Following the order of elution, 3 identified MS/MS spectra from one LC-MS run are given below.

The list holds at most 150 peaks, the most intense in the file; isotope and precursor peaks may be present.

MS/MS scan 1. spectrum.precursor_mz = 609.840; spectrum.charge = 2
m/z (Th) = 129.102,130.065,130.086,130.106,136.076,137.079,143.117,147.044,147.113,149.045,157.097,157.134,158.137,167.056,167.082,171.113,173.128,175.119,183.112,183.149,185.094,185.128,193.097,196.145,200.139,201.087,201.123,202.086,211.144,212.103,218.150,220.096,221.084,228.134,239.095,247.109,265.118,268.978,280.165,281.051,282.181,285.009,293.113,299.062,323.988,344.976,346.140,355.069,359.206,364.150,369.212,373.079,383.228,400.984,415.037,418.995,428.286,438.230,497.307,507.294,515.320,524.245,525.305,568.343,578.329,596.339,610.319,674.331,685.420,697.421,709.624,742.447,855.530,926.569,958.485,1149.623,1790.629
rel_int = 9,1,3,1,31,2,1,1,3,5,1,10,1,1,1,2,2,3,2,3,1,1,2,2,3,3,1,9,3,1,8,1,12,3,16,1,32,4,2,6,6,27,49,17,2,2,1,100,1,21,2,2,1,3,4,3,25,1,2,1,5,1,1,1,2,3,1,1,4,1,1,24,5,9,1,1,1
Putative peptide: YEAIGGISPLAK (prob. 99%)
Formula: C56H91N13O17; Matched intensity: 52%; Protein match: Coproporphyrin III ferrochelatase (hemH, A0A0B6AHE3); Protein positions: 47-58; Order taken from the database: Y1-E2, G6-I7, P9-L10
Matched peaks: 293.113 b2, 265.118 a2, 136.076 imm. Y, 428.286 y4, 742.447 y8, 364.150 b3, 157.134 AI-CO internal, 926.569 y10, 129.102 y1-H2O, 218.150 y2, 282.181 PLA internal, 515.320 y5, 855.530 y9, 685.420 y7, 211.144 PL internal, 147.113 y1, 228.134 IGG internal, 200.139 y2-H2O, 130.086 y1-NH3, 183.149 PL-CO internal, 201.087 EA internal, 137.079 imm. Y isotope, 497.307 y5-H2O, 369.212 SPLA internal, 171.113 IG internal, 185.128 AI internal, 346.140 b3-H2O, 201.123 y2-NH3, 143.117 IG-CO internal, 157.097 SP-CO internal, 158.137 AI-CO internal isotope, 167.082 SP-H2O internal, 185.094 SP internal, 130.106 y1-H2O isotope

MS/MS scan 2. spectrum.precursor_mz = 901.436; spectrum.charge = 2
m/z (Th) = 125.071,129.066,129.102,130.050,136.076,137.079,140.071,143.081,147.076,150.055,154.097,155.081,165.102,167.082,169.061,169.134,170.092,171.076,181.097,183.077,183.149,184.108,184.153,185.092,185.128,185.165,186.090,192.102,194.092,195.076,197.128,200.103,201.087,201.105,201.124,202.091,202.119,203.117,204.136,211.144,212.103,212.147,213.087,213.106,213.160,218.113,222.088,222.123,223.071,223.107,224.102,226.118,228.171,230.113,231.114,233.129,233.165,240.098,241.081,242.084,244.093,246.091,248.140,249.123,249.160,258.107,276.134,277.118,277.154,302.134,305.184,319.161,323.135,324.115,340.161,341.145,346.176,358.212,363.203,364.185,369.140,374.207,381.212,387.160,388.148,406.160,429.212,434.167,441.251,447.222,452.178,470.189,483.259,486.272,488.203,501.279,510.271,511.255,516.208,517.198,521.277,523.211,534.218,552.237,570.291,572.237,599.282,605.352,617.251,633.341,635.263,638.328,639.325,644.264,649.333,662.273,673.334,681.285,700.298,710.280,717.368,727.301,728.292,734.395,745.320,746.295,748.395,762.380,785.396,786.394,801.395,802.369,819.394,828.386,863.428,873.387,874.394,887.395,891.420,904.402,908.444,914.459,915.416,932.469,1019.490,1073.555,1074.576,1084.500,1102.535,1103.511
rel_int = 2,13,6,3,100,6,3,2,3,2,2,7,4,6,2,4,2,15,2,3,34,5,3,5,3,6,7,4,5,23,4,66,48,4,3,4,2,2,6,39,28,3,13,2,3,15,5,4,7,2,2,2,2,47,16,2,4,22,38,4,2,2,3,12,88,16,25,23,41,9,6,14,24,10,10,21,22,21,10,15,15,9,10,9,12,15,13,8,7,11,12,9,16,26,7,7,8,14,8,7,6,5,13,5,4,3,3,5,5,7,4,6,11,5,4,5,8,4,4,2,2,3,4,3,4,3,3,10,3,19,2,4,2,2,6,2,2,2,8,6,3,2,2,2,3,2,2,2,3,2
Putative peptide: YLSTPLFQFEEQTQA (prob. 90%)
Formula: C83H120N18O27; Matched intensity: 37%; Protein match: Cysteine synthase (cysK, A0A0B6AH14); Protein positions: 298-312; Order taken from the database: Y1-L2, T4-E11, Q14-A15
Matched peaks: 136.076 imm. Y, 249.160 a2, 200.103 y2-H2O, 201.087 y2-NH3, 277.154 b2, 486.272 PLFQ internal, 346.176 b3-H2O, 358.212 PLF internal, 218.113 y2, 364.185 b3, 406.160 FEE internal, 319.161 y3, 429.212 y4-H2O, 534.218 QFEE internal, 388.148 FEE-H2O internal, 447.222 y4, 762.380 PLFQFE internal, 302.134 y3-NH3, 633.341 PLFQF internal, 137.079 imm. Y isotope, 201.105 y2-H2O isotope, 202.091 y2-NH3 isotope

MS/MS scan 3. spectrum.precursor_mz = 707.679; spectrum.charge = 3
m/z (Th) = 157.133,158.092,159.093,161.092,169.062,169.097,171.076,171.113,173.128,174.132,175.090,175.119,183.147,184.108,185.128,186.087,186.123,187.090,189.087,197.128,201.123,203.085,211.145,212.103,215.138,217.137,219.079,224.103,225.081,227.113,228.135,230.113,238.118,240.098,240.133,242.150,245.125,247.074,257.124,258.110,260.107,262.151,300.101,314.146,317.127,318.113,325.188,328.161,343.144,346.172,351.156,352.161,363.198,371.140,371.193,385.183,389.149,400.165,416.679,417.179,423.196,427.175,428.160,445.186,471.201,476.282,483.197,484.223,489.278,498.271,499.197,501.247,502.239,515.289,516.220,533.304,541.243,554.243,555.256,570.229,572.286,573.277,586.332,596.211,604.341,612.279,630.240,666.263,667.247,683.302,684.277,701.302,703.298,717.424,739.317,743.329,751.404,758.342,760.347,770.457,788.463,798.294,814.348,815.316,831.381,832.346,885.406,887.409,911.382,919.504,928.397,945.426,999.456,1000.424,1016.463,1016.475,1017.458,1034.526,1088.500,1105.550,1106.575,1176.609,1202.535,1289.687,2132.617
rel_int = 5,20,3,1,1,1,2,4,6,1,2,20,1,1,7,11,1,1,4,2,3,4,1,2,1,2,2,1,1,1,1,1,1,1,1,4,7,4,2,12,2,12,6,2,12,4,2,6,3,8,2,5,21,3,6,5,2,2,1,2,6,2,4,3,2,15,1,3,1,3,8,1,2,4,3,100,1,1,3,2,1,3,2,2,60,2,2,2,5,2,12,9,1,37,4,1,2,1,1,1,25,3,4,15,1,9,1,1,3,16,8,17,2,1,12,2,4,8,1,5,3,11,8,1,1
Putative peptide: NAMGAANAMIAADMALAGITSR (prob. 99%)
Formula: C86H149N27O29S3; Matched intensity: 81%; Protein match: L-serine dehydratase (sdaAA, A0A0B6AWW2); Protein positions: 223-244; Order taken from the database: N1-A2, G4-A5, N7-A8
Matched peaks: 533.304 y5, 604.341 y6, 717.424 y7, 788.463 y8, 363.198 y3, 158.092 a2, 175.119 y1, 945.426 b10, 919.504 y9, 815.316 b9-NH3, 476.282 y4, 258.110 AAD internal, 317.127 b3, 684.277 b8-NH3, 262.151 y2, 1016.463 b11, 186.087 b2, 1176.609 y12, 832.346 b9, 701.302 b8, 1034.526 y10, 346.172 y3-NH3, 1202.535 b13, 499.197 b6-NH3, 928.397 b10-NH3, 185.128 IA internal, 245.125 y2-NH3, 371.193 IAAD internal, 328.161 AANA internal, 300.101 b3-NH3, 157.133 IA-CO internal, 428.160 b5-NH3, 515.289 y5-H2O, 242.150 LAG internal, 1017.458 b11 isotope, 318.113 ADM internal, 189.087 TS internal, 171.113 GI internal, 247.074 DM internal, 203.085 AM internal, 445.186 b5, 516.220 b6, 171.076 TS-H2O internal, 260.107 AMG internal, 175.090 AM-CO internal, 257.124 AAN internal, 389.149 AADM internal, 586.332 y6-H2O, 314.146 GAAN internal, 197.128 IT-H2O internal, 219.079 DM-CO internal, 427.175 b5-H2O, 215.138 IT internal, 1289.687 y13, 770.457 y8-H2O, 169.062 b2-NH3, 187.090 b2 isotope, 161.092 TS-CO internal

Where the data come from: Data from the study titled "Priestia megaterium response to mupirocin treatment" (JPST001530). The sample under study is from Priestia megaterium NBRC 15308 = ATCC 14581. Sample details: strain: NBRC 15308 (ATCC 14581). The protease here was trypsin. Instrument for these spectra: Q Exactive.